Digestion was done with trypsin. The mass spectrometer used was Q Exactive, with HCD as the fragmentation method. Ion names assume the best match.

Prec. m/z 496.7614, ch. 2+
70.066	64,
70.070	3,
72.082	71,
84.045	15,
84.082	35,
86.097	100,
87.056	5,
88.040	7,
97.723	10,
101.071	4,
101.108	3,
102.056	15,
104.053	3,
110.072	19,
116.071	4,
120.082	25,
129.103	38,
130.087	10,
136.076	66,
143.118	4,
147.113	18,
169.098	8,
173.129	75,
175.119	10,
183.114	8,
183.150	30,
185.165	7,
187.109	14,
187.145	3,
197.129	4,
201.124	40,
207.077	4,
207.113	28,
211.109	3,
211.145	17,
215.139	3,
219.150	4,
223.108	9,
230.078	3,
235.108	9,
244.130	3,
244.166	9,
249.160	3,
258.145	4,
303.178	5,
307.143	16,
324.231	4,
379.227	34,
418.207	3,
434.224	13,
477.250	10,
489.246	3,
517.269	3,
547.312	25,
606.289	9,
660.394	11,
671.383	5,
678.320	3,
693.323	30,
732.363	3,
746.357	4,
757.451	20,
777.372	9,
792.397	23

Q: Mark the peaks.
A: 147.113: y1+; 307.143: y2+; 477.250: y4+; 606.289: y5+; 693.323: y6+; 792.397: y7+; 201.124: b2+; 129.103: y1-H2O+; 130.087: y1-NH3+; 183.114: b2-H2O+; 173.129: a2+; 72.082: imm V; 84.045: imm E-H2O; 84.082: imm K-NH3; 86.097: imm L/I; 101.108: imm K; 102.056: imm E

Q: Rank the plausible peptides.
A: SLVSEGLC[+57.0215]K
Estimated confidence: high

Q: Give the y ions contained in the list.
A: y1, y2, y4, y5, y6 and y7.

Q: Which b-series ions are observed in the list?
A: b2.